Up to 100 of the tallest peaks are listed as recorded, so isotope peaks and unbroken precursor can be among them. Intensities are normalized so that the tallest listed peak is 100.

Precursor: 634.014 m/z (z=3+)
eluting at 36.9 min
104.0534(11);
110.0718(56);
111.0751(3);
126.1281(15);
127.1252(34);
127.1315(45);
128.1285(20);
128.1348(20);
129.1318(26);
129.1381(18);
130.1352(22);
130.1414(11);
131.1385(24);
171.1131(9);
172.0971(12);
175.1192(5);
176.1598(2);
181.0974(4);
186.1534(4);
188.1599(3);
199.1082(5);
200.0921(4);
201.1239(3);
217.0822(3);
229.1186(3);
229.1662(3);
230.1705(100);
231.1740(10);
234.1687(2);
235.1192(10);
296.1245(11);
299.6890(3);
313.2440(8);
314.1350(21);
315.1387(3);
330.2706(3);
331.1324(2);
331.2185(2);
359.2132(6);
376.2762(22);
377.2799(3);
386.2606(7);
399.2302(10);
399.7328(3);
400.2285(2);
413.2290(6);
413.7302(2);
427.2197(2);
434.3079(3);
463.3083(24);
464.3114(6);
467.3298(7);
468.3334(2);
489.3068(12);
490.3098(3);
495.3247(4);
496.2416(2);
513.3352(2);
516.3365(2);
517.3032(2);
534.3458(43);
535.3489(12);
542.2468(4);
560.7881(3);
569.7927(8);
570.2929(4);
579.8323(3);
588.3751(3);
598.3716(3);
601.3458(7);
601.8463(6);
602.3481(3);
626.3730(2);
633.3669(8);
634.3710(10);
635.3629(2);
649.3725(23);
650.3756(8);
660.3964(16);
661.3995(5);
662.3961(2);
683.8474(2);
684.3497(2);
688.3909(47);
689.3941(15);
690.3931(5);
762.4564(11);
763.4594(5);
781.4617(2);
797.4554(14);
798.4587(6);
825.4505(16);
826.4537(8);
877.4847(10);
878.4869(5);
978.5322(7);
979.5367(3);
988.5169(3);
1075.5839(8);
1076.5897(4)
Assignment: [+229.1629]-VMK[+100.0160]HPTDLDASK[+229.1629], probable
PTMs: a TMT 6/10/11-plex tag on the N-terminus, succinylation on K3 and a TMT 6/10/11-plex tag on K12; Calculated mass: 1899.0177 Da; Intensity explained: 83%; Cleavages seen: 9 of 11; Protein: Creatine kinase S-type, mitochondrial (Ckmt2, Q6P8J7); Location: 138-149; Residues the ladder does not order: V1-K3
Matched peaks:
ion	m/z
intact tag	230.1705
Imm-H	110.0718
b3	688.3909
reporter	127.1315
y3	534.3458
reporter	127.1252
reporter	129.1318
y2	463.3083
reporter	131.1385
y4	649.3725
reporter	130.1352
y1	376.2762
internal PTD	314.1350
reporter	128.1348
reporter	128.1285
reporter	129.1381
a3	660.3964
b4	825.4505
reporter	126.1281
b3 M+1	689.3941
a4	797.4554
y3 M+1	535.3489
y5	762.4564
reporter	130.1414
Imm-M	104.0534
internal PTD-H2O	296.1245
internal HP	235.1192
y6	877.4847
intact tag M+1	231.1740
internal PT-CO	171.1131
b7^2	569.7927
y4 M+1	650.3756
b4 M+1	826.4537
y8	1075.5839
y7	978.5322
y2 M+1	464.3114
b4^2	413.2290
a4 M+1	798.4587
internal PT	199.1082
a3 M+1	661.3995
y6 M+1	878.4869
b3 M+2	690.3931
y5 M+1	763.4594
internal PTDLD	542.2468
y8 M+1	1076.5897
internal PT-H2O	181.0974
b7^2 M+1	570.2929
y7 M+1	979.5367
y1 M+1	377.2799
internal PTD M+1	315.1387
internal DL-CO	201.1239
internal DL	229.1186
Imm-H M+1	111.0751
b7-H2O^2	560.7881
internal TD	217.0822
b9^2	683.8474
b4^2 M+1	413.7302
b9^2 M+1	684.3497
internal PTDL	427.2197
y3-H2O	516.3365

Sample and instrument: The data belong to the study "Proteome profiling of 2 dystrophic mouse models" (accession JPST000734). This sample is of Mus musculus origin. Conditions of this sample: strain: C57BL/6 background; material: tibialis anterior muscle; health: mixed: healthy and Duchenne muscular dystrophy models; time: 16 weeks of age; multiplexed genotypes: wild type, mdx, mdx52 (3 mice each); fraction: IEF fraction 46. The digestion used trypsin. The mass spectrometer used was Q Exactive, with HCD as the fragmentation method.